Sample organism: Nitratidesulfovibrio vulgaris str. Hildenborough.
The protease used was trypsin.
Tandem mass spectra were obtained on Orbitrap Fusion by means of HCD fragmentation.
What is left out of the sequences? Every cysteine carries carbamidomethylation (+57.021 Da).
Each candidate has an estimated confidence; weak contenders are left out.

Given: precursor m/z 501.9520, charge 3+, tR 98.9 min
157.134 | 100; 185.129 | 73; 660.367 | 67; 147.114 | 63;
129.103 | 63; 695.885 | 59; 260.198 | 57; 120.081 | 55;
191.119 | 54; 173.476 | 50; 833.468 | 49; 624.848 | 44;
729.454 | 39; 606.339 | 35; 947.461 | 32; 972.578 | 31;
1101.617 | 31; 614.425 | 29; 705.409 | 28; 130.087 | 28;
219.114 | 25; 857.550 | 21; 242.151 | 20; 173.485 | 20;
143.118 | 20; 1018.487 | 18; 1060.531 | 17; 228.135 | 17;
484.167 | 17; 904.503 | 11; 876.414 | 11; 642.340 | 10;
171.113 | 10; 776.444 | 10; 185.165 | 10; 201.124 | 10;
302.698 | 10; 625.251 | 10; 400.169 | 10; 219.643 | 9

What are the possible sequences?
1. LAAFEDKDIGAILK	0.99

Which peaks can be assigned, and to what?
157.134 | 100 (a2); 185.129 | 73 (b2); 660.367 | 67 (y12^2); 147.114 | 63 (y1);
129.103 | 63 (y1-H2O); 695.885 | 59 (y13^2); 260.198 | 57 (y2); 120.081 | 55 (Imm-F);
191.119 | 54 (internal-AF-CO); 173.476 | 50 (none); 833.468 | 49 (none); 624.848 | 44 (y11^2);
729.454 | 39 (y7); 606.339 | 35 (none); 947.461 | 32 (none); 972.578 | 31 (y9);
1101.617 | 31 (y10); 614.425 | 29 (y6); 705.409 | 28 (none); 130.087 | 28 (y1-NH3);
219.114 | 25 (internal-AF); 857.550 | 21 (y8); 242.151 | 20 (internal-IGA); 173.485 | 20 (none);
143.118 | 20 (internal-IG-CO); 1018.487 | 18 (none); 1060.531 | 17 (b10); 228.135 | 17 (none);
484.167 | 17 (none); 904.503 | 11 (none); 876.414 | 11 (none); 642.340 | 10 (none);
171.113 | 10 (internal-IG); 776.444 | 10 (none); 185.165 | 10 (none); 201.124 | 10 (none);
302.698 | 10 (none); 625.251 | 10 (none); 400.169 | 10 (none); 219.643 | 9 (none)